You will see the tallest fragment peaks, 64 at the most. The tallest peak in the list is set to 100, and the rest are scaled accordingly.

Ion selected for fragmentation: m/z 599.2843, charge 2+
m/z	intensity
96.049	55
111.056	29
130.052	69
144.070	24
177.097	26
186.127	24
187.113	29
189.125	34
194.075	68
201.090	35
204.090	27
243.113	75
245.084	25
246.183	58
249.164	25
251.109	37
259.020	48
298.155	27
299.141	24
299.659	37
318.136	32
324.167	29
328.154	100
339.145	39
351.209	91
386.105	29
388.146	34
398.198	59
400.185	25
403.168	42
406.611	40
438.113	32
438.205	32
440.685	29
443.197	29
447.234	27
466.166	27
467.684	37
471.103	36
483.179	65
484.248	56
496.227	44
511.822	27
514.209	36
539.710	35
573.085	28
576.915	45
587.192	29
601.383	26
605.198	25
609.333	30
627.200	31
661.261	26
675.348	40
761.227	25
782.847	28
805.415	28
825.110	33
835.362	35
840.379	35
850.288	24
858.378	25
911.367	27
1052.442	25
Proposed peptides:
1. GGQTWTSEFGK - 60%
2. another sequence or form - 40%
Measured neutral mass: 1196.554 Da
Annotated peaks:
96.049	55	unassigned
111.056	29	unassigned
130.052	69	unassigned
144.070	24	unassigned
177.097	26	unassigned
186.127	24	y2-H2O
187.113	29	y2-NH3
189.125	34	unassigned
194.075	68	unassigned
201.090	35	unassigned
204.090	27	unassigned
243.113	75	b3
245.084	25	unassigned
246.183	58	unassigned
249.164	25	unassigned
251.109	37	unassigned
259.020	48	unassigned
298.155	27	unassigned
299.141	24	unassigned
299.659	37	unassigned
318.136	32	unassigned
324.167	29	unassigned
328.154	100	unassigned
339.145	39	unassigned
351.209	91	y3
386.105	29	unassigned
388.146	34	unassigned
398.198	59	unassigned
400.185	25	unassigned
403.168	42	unassigned
406.611	40	unassigned
438.113	32	unassigned
438.205	32	unassigned
440.685	29	unassigned
443.197	29	unassigned
447.234	27	unassigned
466.166	27	unassigned
467.684	37	unassigned
471.103	36	unassigned
483.179	65	unassigned
484.248	56	unassigned
496.227	44	unassigned
511.822	27	unassigned
514.209	36	unassigned
539.710	35	unassigned
573.085	28	unassigned
576.915	45	unassigned
587.192	29	unassigned
601.383	26	unassigned
605.198	25	unassigned
609.333	30	unassigned
627.200	31	unassigned
661.261	26	unassigned
675.348	40	unassigned
761.227	25	unassigned
782.847	28	unassigned
805.415	28	unassigned
825.110	33	unassigned
835.362	35	unassigned
840.379	35	unassigned
850.288	24	unassigned
858.378	25	unassigned
911.367	27	unassigned
1052.442	25	unassigned

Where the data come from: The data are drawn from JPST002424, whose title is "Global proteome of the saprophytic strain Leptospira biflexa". Leptospira biflexa cell proteins separated by SDS-PAGE; lanes cut into sections, in-gel digested, analysed by LC-MS/MS on a Q Exactive. Conditions of this sample: organism: Leptospira biflexa; strain: serovar Patoc strain Patoc 1 (Paris); fraction: gel section 11. Digestion protease: trypsin. The instrument used was Q Exactive.